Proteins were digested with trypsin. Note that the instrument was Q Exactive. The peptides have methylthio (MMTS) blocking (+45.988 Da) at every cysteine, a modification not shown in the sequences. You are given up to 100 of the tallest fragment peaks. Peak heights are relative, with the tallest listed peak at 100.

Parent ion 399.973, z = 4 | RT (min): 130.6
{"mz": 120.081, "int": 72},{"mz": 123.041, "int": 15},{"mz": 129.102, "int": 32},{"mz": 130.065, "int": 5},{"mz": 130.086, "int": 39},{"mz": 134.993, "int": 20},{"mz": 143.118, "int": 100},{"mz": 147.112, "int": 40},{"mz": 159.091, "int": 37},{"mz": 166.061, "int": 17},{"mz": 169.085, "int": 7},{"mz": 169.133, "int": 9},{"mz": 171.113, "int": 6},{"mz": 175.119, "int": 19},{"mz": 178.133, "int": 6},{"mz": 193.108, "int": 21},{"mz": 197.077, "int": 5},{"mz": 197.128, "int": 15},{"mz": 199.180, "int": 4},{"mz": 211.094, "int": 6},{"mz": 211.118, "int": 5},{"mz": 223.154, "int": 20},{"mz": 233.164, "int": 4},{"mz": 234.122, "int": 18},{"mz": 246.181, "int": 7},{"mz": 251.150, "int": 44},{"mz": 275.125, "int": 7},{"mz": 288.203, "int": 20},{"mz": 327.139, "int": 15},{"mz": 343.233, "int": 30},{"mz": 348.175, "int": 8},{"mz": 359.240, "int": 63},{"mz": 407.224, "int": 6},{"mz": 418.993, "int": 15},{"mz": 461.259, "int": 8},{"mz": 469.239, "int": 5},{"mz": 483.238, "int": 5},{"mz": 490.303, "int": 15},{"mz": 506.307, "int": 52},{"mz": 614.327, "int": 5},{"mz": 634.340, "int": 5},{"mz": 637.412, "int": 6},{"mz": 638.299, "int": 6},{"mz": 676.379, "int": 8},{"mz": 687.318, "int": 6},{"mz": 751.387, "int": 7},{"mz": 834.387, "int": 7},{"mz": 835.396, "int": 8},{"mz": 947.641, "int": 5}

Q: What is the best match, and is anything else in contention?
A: GILHYSLHWFPVK (prob. 99%)

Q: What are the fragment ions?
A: immonium F = 120.081 | y1-H2O = 129.102 | y1-NH3 = 130.086 | a2 = 143.118 | y1 = 147.112 | immonium W = 159.091 | PV-CO internal = 169.133 | b2 = 171.113 | PV internal = 197.128 | LH-CO internal = 223.154 | y2 = 246.181 | LH internal = 251.150 | y3 = 343.233 | y6 2+ = 407.224 | y4 = 490.303 | y5 = 676.379

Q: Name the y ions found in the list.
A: y1, y2, y3, y4, y5 and y6.

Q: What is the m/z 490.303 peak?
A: The peak at m/z 490.303 is y4: the last 4 residues (FPVK), charge 1+.

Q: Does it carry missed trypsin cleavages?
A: The peptide contains none.